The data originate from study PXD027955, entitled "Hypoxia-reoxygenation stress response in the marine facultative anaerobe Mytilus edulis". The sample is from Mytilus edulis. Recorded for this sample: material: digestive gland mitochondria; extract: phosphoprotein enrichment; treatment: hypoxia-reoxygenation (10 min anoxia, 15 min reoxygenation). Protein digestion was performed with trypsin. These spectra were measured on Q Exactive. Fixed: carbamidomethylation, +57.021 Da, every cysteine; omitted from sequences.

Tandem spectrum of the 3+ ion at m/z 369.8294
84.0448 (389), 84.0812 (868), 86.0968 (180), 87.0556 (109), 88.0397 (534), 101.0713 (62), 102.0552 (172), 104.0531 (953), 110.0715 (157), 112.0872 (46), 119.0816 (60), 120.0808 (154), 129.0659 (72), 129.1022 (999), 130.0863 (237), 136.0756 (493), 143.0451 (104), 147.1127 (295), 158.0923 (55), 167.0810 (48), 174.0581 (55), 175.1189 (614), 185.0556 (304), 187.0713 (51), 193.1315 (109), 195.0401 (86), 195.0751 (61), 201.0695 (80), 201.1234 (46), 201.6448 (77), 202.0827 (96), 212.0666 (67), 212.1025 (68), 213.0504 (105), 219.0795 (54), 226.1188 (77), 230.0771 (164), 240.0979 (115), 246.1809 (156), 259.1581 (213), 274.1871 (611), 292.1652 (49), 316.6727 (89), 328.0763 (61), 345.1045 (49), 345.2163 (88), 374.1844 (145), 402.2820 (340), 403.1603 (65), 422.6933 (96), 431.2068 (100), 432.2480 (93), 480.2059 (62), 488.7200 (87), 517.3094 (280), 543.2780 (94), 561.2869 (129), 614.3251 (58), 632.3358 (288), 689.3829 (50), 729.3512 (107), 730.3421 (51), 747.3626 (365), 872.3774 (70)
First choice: MDNDDDKVR
Certainty: very strong
Next best: none close
Formula: C42H70N14O19S
Mass error: +0.1 ppm
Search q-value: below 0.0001
Protein: Ig-like domain-containing protein (MEDL_46738, A0A8S3TW36)
Organism: Mytilus edulis
Observed mass: 1106.466 Da
Order not fixed by the main ion series: none
Fragment assignments: 175.1189 = y1 +R, 274.1871 = y2 +V, 402.2820 = y3 +K, 201.6448 = y3++, 517.3094 = y4 +D, 259.1581 = y4++, 632.3358 = y5 +D, 316.6727 = y5++, 747.3626 = y6 +D, 374.1844 = y6++, 431.2068 = y7++ +N, 488.7200 = y8++ +D, 158.0923 = y1-NH3, 193.1315 = y3-NH3++, 614.3251 = y5-H2O, 729.3512 = y6-H2O, 730.3421 = y6-NH3, 422.6933 = y7-NH3++, 480.2059 = y8-NH3++, 219.0795 = a2, 345.1045 = internal-DND, 84.0812 = imm. K-NH3, 87.0556 = imm. N, 88.0397 = imm. D, 104.0531 = imm. M, 112.0872 = imm. R-NH3